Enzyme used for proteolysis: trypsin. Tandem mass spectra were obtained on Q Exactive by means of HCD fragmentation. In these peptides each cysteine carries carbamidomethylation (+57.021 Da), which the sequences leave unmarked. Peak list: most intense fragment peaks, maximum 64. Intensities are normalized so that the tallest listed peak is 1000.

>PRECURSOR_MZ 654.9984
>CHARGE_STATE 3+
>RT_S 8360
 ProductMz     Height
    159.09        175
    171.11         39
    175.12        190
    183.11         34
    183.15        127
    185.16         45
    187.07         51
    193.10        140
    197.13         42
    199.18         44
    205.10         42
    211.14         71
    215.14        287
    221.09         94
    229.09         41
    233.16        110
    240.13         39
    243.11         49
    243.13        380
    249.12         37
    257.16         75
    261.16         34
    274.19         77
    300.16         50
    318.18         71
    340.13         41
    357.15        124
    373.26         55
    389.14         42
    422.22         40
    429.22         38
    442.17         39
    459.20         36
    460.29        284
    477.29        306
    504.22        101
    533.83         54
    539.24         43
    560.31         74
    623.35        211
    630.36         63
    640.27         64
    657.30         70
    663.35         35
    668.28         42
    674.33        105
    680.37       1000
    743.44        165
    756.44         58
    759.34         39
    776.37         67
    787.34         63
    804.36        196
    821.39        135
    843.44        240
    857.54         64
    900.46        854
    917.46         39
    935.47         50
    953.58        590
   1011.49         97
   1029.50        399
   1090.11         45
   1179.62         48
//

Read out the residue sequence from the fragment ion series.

The precursor at m/z 654.9984, charge 3+, has a neutral mass of 1961.973 Da.

Starting from water plus a proton (19.018), the y series reads from the C-terminus:
y1 175.12: +156.10 = R
y2 274.19: +99.07 = V
y3 373.26: +99.07 = V
y4 460.29: +87.03 = S
y5 623.35: +163.06 = Y
y6 680.37: +57.02 = G
y7 843.44: +163.07 = Y
y8 900.46: +57.02 = G
y9 1029.50: +129.04 = E
The last y ion falls 933.48 short of MH+, which corresponds to an open gap

b ions: N-terminus first, starting mass one proton (1.007):
b2 229.09: +228.08 = a mass that would fit M + P, or N + N
b3 357.15: +128.06 = Q
b4 504.22: +147.07 = F
b6 674.33: +170.11 = a mass that would fit A + V, or G + L/I
b7 821.39: +147.06 = F

From b 821.39, y 1029.50 and the neutral mass: 113.10 = L/I

Result: {228.08}QF{170.11}FLEGYGYSVVR, incomplete where a mass is shown. Leu and Ile weigh the same, so both are written L.

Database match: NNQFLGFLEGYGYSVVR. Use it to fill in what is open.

228.08: NN, 228.086 by calculation
170.11: LG, 170.106 by calculation
Peptide mass: 1961.964 Da (calculated).

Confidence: 99%
Ion assignments: 171.11: internal LG | 175.12: y1 | 187.07: internal EG | 193.10: internal GY-CO | 205.10: internal GF | 215.14: internal LE-CO | 221.09: internal GY | 229.09: b2 | 233.16: internal FL-CO | 243.11: internal NQ | 243.13: internal LE | 257.16: y2-NH3 | 261.16: internal FL | 274.19: y2 | 300.16: internal LEG | 318.18: internal FLG | 340.13: b3-NH3 | 357.15: b3 | 373.26: y3 | 422.22: y7^2 | 460.29: y4 | 504.22: b4 | 623.35: y5 | 657.30: b6-NH3 | 663.35: y6-NH3 | 674.33: b6 | 680.37: y6 | 804.36: b7-NH3 | 821.39: b7 | 843.44: y7 | 900.46: y8 | 917.46: b8-NH3 | 1011.49: y9-H2O | 1029.50: y9